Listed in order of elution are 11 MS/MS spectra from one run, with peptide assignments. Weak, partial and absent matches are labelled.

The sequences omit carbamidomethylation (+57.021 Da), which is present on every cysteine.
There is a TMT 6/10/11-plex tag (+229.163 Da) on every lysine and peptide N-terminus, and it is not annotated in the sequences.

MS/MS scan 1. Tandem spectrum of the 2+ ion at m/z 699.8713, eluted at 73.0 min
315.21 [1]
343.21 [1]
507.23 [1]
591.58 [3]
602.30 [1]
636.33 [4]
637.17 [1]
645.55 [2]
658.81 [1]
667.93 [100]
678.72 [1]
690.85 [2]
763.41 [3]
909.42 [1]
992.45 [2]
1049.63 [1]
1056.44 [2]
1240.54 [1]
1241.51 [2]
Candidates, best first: {"IM(ox)GTDEMK": "90%"}
Mass error: -1.4 ppm; Matched intensity: 9%; Stretches of unproven order: M2-D5, E6-K8
Matched peaks:
315.21: a1
343.21: b1
636.33: y3
637.17: y3 isotope
763.41: b5

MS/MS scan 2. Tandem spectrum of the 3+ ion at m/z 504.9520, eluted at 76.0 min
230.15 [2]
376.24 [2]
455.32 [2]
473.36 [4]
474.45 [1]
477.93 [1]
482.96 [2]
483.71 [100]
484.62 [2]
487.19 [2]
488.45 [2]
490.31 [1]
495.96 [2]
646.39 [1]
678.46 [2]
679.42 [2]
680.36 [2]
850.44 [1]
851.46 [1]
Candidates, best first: {"RMTFQM(ox)PK": "70%", "RM(ox)TFQMPK": "20%"}
Same sequence; the site is what is uncertain.
Matched peaks (first sequence):
455.32: y2-H2O
473.36: y2
474.45: y2 isotope

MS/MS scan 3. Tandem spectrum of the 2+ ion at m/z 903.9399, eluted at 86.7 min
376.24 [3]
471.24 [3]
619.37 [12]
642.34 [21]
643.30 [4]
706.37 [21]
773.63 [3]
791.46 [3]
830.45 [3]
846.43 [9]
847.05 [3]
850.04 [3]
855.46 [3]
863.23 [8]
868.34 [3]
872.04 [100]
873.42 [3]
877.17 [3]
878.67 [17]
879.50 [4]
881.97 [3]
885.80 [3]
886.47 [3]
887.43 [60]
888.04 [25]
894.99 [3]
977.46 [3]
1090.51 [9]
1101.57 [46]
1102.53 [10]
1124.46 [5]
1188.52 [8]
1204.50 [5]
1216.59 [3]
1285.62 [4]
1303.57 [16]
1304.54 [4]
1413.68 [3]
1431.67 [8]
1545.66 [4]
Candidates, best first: {"DM(ox)VDPVNGDTLTER": "90%"}
Mass error: -0.9 ppm; Matched intensity: 37%; Stretches of unproven order: D1-V3, P5-N7, G8-D9, T10-R14
Matched peaks:
619.37: y5
706.37: b4
791.46: y7
887.43: y8-H2O
894.99: precursor-H2O 2+
1101.57: y10
1102.53: y10 isotope
1188.52: b9
1216.59: y11

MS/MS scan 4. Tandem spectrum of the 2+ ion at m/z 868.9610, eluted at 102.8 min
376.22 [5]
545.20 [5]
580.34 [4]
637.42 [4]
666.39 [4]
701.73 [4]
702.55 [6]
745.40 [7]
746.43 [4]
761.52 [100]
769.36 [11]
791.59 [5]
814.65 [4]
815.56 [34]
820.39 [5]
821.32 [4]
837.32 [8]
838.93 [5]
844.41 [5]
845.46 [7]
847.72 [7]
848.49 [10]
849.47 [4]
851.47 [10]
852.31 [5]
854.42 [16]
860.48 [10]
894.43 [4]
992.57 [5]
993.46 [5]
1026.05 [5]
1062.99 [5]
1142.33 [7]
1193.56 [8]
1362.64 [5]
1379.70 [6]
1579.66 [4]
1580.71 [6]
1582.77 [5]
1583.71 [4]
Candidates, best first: {"ESVAEVQEMEK": "90%"}
Mass error: +0.4 ppm; Matched intensity: 8%; Stretches of unproven order: E1-V3, A4-E5, Q7-E10
Matched peaks:
376.22: y1
545.20: b3
745.40: b5
746.43: b5 isotope
844.41: b6
992.57: y6

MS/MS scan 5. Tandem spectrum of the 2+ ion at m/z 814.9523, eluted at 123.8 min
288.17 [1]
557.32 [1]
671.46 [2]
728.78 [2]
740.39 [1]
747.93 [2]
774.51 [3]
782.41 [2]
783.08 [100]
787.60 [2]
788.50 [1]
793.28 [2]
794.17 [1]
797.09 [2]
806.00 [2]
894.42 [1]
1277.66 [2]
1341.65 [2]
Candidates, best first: {"AQQNPM(ox)LLAELR": "90%"}
Mass error: -1.1 ppm; Matched intensity: 3%; Stretches of unproven order: A1-Q3, N4-E10, L11-R12
Matched peaks:
288.17: y2
557.32: b3
1341.65: b10

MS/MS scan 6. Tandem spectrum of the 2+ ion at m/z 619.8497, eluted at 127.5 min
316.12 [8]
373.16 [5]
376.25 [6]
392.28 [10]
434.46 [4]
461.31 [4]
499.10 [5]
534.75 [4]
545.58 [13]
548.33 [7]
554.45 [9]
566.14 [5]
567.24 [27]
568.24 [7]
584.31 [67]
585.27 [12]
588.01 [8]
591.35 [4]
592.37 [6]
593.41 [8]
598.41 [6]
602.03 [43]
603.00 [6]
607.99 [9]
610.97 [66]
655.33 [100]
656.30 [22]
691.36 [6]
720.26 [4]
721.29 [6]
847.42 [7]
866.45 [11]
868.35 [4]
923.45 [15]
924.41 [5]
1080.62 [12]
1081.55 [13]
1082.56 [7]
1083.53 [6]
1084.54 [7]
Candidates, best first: {"LGPSAPNGPSI": "90%"}
Mass error: -1.7 ppm; Matched intensity: 57%; Stretches of unproven order: L1-S4, A5-N7, P9-I11
Matched peaks:
316.12: y3
373.16: y4
567.24: y6-NH3 or b4-NH3
584.31: b4 or y6
610.97: precursor-H2O 2+
655.33: y7
656.30: y7 isotope
866.45: b7
923.45: b8
924.41: b8 isotope

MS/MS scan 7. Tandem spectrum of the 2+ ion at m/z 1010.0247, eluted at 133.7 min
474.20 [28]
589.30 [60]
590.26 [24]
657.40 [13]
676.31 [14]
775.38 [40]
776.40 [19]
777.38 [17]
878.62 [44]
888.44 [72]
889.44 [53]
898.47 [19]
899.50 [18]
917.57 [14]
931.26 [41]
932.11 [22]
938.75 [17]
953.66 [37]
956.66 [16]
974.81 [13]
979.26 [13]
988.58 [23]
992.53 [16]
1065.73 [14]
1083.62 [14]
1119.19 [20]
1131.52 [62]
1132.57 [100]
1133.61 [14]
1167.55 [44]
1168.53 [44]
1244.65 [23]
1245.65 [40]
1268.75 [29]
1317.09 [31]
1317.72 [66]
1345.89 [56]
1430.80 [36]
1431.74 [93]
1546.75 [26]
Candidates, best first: {"EDDSVLPQEVSITTTR": "90%"}
Mass error: -1.1 ppm; Matched intensity: 28%; Stretches of unproven order: E1-D2, P7-R16
Matched peaks:
474.20: b2
589.30: b3
590.26: b3 isotope
676.31: b4
775.38: b5
776.40: b5 isotope
888.44: b6
1131.52: y10
1244.65: y11
1430.80: y13

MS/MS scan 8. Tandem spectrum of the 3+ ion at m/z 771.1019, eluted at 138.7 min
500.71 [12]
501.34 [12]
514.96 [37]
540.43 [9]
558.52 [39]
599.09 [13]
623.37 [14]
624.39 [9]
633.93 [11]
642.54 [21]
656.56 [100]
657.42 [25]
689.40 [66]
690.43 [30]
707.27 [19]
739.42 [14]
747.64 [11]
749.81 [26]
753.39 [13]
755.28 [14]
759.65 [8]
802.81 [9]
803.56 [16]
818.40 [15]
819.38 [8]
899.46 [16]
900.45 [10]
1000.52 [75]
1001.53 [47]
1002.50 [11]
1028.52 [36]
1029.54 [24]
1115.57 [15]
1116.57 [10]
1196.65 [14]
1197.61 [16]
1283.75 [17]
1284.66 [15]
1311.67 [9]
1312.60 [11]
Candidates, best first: {"LSQVNGATPVSPIEPESK": "90%"}
Mass error: +0.1 ppm; Matched intensity: 77%; Stretches of unproven order: L1-A7, P9-V10, P12-I13, P15-K18
Matched peaks:
514.96: y7 2+
558.52: y8 2+
599.09: b10 2+ or y9-H2O 2+
642.54: b11 2+
656.56: y10 2+
689.40: y4
690.43: y4 isotope
707.27: y11 2+
747.64: b13 2+
753.39: b5-H2O
818.40: y5
819.38: y5 isotope
899.46: b7
900.45: b7 isotope
1000.52: b8
1001.53: b8 isotope
1028.52: y7
1029.54: y7 isotope
1115.57: y8
1116.57: y8 isotope
1196.65: b10
1197.61: y9-NH3
1283.75: b11
1284.66: b11 isotope
1311.67: y10

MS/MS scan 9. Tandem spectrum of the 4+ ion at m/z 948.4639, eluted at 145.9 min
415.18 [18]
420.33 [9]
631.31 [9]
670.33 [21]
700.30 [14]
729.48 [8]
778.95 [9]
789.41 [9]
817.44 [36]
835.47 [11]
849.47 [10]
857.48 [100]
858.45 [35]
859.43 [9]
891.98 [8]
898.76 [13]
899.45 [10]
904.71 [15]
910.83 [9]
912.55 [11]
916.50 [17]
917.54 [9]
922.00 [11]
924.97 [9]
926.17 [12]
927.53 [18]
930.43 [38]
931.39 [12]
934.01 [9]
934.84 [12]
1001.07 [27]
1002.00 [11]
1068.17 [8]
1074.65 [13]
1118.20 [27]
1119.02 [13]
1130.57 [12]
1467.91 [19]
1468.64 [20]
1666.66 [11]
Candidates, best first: {"VLSQTVPSSGTNGVSM(ox)PADCTGPATSVSPENLTQR": "90%"}
Mass error: -2.3 ppm; Matched intensity: 36%; Stretches of unproven order: V1-V14, P17-G22, P23-T25, S26-E30, N31-R35
Matched peaks:
631.31: y5
700.30: y13 2+
857.48: y7 or b6
927.53: y8-NH3
1001.07: y19 2+
1074.65: y20 2+
1118.20: y21 2+
1130.57: y10
1467.91: b28 2+ or y29 2+

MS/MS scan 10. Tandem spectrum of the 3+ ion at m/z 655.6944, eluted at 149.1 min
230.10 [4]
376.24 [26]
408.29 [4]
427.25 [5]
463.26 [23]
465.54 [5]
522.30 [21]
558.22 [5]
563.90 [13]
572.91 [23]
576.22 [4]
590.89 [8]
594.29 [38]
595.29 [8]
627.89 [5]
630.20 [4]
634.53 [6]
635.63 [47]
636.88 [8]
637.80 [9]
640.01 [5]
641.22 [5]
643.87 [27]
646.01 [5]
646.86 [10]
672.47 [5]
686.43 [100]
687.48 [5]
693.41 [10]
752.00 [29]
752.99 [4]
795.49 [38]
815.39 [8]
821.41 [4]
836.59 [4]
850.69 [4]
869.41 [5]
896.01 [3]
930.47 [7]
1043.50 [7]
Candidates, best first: {"EAANTVDITQVMSK": "99%"}
Mass error: -2.1 ppm; Matched intensity: 65%; Stretches of unproven order: E1-V6
Matched peaks:
376.24: y1
463.26: y2
522.30: b8 2+
563.90: b9-H2O 2+
572.91: b9 2+
594.29: y3
595.29: y3 isotope
627.89: b10-H2O 2+
686.43: b11 2+
693.41: y4
752.00: b12 2+
795.49: b13 2+
815.39: b6
821.41: y5
930.47: b7
1043.50: b8

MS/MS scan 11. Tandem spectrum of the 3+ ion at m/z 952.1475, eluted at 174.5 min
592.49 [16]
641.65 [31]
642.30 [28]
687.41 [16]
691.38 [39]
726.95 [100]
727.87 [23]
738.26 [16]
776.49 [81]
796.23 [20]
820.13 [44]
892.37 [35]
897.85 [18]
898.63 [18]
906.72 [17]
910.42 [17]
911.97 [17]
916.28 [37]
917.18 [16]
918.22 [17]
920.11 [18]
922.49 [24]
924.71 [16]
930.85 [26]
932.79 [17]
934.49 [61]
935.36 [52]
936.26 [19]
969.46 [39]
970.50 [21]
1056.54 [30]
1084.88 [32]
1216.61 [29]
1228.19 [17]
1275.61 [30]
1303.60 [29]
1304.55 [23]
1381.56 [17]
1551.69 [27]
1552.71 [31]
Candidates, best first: {"GM(ox)YLTQEDVVAVSCSPNAANTILR": "90%"}
Mass error: +0.1 ppm; Matched intensity: 57%; Stretches of unproven order: G1-D8, P16-A18, A19-R24
Matched peaks:
592.49: b8 2+
687.41: y6
691.38: b10 2+
726.95: b11 2+
776.49: b12 2+
820.13: b13 2+
922.49: b6-NH3
934.49: b15-H2O 2+
969.46: y9
970.50: y9 isotope
1056.54: y10
1084.88: b18 2+
1216.61: y11
1303.60: y12
1304.55: y12 isotope
1381.56: b10
1551.69: b12
1552.71: b12 isotope

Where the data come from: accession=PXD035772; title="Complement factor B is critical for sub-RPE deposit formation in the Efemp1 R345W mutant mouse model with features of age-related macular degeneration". The origin of the sample is Mus musculus. Proteins were cut into peptides with trypsin. Tandem mass spectra were obtained on Orbitrap Fusion Lumos by means of CID fragmentation. Fragments were measured at unit resolution, so match them within 0.5 m/z.